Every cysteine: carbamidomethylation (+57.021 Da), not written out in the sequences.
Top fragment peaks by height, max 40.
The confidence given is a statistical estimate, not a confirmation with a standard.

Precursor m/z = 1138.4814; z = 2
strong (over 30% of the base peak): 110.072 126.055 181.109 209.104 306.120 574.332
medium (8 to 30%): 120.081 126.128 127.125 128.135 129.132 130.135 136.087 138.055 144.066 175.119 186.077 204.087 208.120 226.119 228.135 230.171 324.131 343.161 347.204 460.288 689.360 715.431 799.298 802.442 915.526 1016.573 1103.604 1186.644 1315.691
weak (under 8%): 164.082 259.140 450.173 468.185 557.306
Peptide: HADGSFS(+79.97)DEM(+15.99)STILDNLATR
Match confidence: 0.80
Runners-up: HADGS(+79.97)FSDEM(+15.99)STILDNLATR, probability 0.15
Source protein: Pro-glucagon (Gcg, P55095) | Organism: Mus musculus
Explained peaks, assuming the first:
110.07 immonium H
120.08 immonium F
175.12 y1
181.11 a2
209.10 b2
228.14 int(NL)
259.14 y2-NH3
306.12 b3-H2O
324.13 b3
343.16 int(LDN)
347.20 y3
450.17 b5-H2O
460.29 y4
468.19 b5
557.31 y5-NH3
574.33 y5
689.36 y6
799.30 b8-H3PO4
802.44 y7
915.53 y8
1016.57 y9
1103.60 y10
1186.64 y11-CH4SO
1315.69 y12-CH4SO

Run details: The analysed material came from Mus musculus. Conditions of this sample: strain: C57BL/6J; material: pancreatic islets.